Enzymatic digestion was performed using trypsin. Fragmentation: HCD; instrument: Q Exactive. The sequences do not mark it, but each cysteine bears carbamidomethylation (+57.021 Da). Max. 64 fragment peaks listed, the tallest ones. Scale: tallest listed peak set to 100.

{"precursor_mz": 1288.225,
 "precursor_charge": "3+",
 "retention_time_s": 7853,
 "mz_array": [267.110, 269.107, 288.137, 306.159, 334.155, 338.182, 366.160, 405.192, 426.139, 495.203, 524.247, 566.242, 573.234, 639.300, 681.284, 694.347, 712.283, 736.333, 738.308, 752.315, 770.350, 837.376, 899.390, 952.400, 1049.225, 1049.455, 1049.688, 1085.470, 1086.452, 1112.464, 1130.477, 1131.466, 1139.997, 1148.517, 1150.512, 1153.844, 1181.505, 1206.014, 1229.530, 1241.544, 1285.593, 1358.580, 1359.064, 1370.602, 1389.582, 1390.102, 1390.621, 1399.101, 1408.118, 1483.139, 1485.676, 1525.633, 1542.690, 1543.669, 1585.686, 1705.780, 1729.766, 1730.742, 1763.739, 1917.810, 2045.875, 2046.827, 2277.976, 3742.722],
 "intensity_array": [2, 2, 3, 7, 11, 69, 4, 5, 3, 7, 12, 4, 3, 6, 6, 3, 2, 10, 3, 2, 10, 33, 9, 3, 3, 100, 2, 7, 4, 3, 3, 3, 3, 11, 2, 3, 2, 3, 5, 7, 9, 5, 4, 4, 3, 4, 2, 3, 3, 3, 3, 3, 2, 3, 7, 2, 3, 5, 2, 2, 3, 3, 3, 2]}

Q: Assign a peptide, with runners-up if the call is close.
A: FWAPHMEWGVENTPSMEQYQEHVPDTPDADYR (high)

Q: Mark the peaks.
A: [(338.182, "y2"), (524.247, "y4"), (736.333, "y6"), (837.376, "y7"), (952.400, "y8"), (1049.455, "y9"), (1148.517, "y10"), (1285.593, "y11"), (1542.690, "y13"), (2277.976, "y19"), (1389.582, "y24²⁺"), (1729.766, "y29²⁺"), (334.155, "b2"), (405.192, "b3"), (639.300, "b5"), (770.350, "b6"), (899.390, "b7"), (1085.470, "b8"), (1241.544, "b10"), (1370.602, "b11"), (1585.686, "b13"), (1130.477, "y19-H2O²⁺"), (1181.505, "y20-NH3²⁺"), (1399.101, "b23-NH3²⁺"), (306.159, "a2"), (267.110, "internal EH"), (269.107, "internal HM"), (366.160, "internal PHM"), (495.203, "internal PHME"), (573.234, "internal PSMEQ"), (681.284, "internal PHMEW"), (738.308, "internal PHMEWG")]

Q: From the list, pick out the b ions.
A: b2, b3, b5, b6, b7, b8, b10, b11 and b13.

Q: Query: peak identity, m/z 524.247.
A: m/z 524.247 is labelled y4, which refers to the last 4 residues (ADYR), charge 1+.